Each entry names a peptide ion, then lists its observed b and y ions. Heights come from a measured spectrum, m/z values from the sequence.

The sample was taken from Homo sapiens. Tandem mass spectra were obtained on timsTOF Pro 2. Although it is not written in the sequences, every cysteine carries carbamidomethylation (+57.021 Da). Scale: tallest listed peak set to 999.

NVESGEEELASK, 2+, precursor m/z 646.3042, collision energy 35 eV
  (418.266,988) [y4]
  (547.309,677) [y5]
  (676.351,444) [y6]
  (862.415,122) [y8]
  (949.447,999) [y9]
  (1078.490,866) [y10]

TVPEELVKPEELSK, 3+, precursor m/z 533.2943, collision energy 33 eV
  (521.811,821) [y9^2]
  (586.332,643) [y10^2]
  (626.327,564) [b11^2]
  (699.380,999) [y12^2]
  (702.367,435) [y6]
  (830.462,623) [y7]
  (929.530,712) [y8]
  (1171.657,455) [y10]
  (1300.699,198) [y11]

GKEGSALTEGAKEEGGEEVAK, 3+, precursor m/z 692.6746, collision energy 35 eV
  (315.166,572) [b3]
  (372.188,529) [b4]
  (446.261,487) [y4]
  (538.267,973) [y10^2]
  (602.296,410) [y12^2]
  (629.817,743) [b13^2]
  (632.325,205) [y6]
  (643.341,572) [b7]
  (689.346,324) [y7]
  (694.339,802) [b14^2]
  (717.341,777) [y14^2]
  (744.389,478) [b8]
  (773.883,726) [y15^2]
  (809.402,512) [y16^2]
  (818.389,546) [y8]
  (852.918,589) [y17^2]
  (873.431,290) [b9]
  (880.403,538) [b18^2]
  (881.429,572) [y18^2]
  (929.937,990) [b19^2]
  (930.453,230) [b10]
  (945.950,939) [y19^2]
  (947.432,393) [y9]
  (965.455,999) [b20^2]
  (1001.490,632) [b11]

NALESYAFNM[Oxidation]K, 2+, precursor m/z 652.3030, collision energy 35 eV
  (299.171,754) [b3]
  (408.191,473) [y3]
  (428.214,386) [b4]
  (555.260,327) [y4]
  (626.297,999) [y5]
  (678.309,409) [b6]
  (789.360,444) [y6]
  (876.392,409) [y7]
  (1005.435,158) [y8]
  (1118.519,263) [y9]

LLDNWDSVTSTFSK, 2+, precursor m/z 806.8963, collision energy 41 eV
  (227.175,270) [b2]
  (342.202,517) [b3]
  (381.213,505) [y3]
  (456.245,438) [b4]
  (482.261,707) [y4]
  (569.293,415) [y5]
  (642.325,578) [b5]
  (670.341,808) [y6]
  (757.352,382) [b6]
  (769.409,651) [y7]
  (844.384,387) [b7]
  (856.441,511) [y8]
  (971.468,999) [y9]
  (1044.500,213) [b9]
  (1157.547,438) [y10]
  (1271.590,241) [y11]
  (1386.617,455) [y12]
  (1466.680,236) [b13]
  (1499.701,539) [y13]

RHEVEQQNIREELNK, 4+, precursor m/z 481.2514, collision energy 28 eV
  (423.210,796) [b3]
  (503.282,928) [y4]
  (508.280,937) [y8^2]
  (522.278,256) [b4]
  (572.309,416) [y9^2]
  (636.339,840) [y10^2]
  (651.321,177) [b5]
  (700.860,672) [y11^2]
  (710.358,999) [b11^2]
  (779.379,513) [b6]

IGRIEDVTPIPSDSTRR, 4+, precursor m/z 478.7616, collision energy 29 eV
  (260.154,549) [y4^2]
  (317.667,342) [y5^2]
  (342.687,396) [b6^2]
  (392.222,625) [b7^2]
  (409.709,180) [y7^2]
  (440.298,423) [b4]
  (442.745,419) [b8^2]
  (466.251,283) [y8^2]
  (514.778,477) [y9^2]
  (519.300,554) [y4]
  (569.341,211) [b5]
  (634.327,301) [y5]
  (672.349,211) [y12^2]
  (684.367,999) [b6]
  (783.436,378) [b7]
  (793.413,446) [y14^2]
  (818.411,635) [y7]
  (869.460,288) [b16^2]
  (884.484,279) [b8]
  (981.536,189) [b9]

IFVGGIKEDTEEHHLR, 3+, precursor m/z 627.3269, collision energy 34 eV
  (261.160,602) [b2]
  (346.185,712) [y5^2]
  (360.228,500) [b3]
  (425.262,630) [y3]
  (474.271,383) [b5]
  (518.744,486) [y8^2]
  (562.321,671) [y4]
  (583.265,588) [y9^2]
  (587.355,438) [b6]
  (647.313,999) [y10^2]
  (691.363,540) [y5]
  (703.855,684) [y11^2]
  (732.365,841) [y12^2]
  (760.876,657) [y13^2]
  (810.410,869) [y14^2]
  (820.406,397) [y6]
  (844.493,226) [b8]
  (883.945,938) [y15^2]
  (921.454,144) [y7]
  (959.520,62) [b9]
  (1036.481,890) [y8]
  (1165.523,588) [y9]
  (1189.610,431) [b11]
  (1293.618,397) [y10]